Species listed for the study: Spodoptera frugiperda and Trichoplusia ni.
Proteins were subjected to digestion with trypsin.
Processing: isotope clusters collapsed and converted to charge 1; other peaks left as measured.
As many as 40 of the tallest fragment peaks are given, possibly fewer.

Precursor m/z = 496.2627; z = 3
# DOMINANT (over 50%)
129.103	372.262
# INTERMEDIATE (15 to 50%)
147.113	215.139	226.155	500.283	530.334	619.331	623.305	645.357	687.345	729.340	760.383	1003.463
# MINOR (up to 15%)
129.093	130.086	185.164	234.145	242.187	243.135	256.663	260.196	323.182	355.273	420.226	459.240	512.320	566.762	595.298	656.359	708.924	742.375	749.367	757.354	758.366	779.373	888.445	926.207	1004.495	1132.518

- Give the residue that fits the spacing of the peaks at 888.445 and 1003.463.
  The gap comes to 115.018. The residue that fits is aspartate (D), residue mass 115.027.

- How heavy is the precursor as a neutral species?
  Result 1485.766 Da; calc: (m/z − 1.00728) × 3.

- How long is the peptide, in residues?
  Number of residues: 14.

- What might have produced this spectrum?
  IKLEDGADN(+0.98)GTPKK [almost certain, 99%]

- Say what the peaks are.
  - 129.103: y1-H2O+
- 130.086: y1-NH3+
- 147.113: y1+
- 215.139: internal LE-CO
- 226.155: internal PK
- 234.145: b4-NH3++
- 242.187: b2+
- 243.135: internal LE
- 256.663: y5-H2O++
- 323.182: y6++
- 355.273: b3+
- 372.262: y3+
- 512.320: y5-H2O+
- 530.334: y5+
- 566.762: y11++
- 623.305: y12++
- 645.357: y6+
- 656.359: b6+
- 687.345: y13++
- 742.375: y7-H2O+
- 760.383: y7+
- 888.445: y9+
- 1003.463: y10+
- 1132.518: y11+

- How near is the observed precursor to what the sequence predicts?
  theoretical_mz=496.2631; error=-0.8 ppm.

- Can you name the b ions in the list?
  b2, b3 and b6.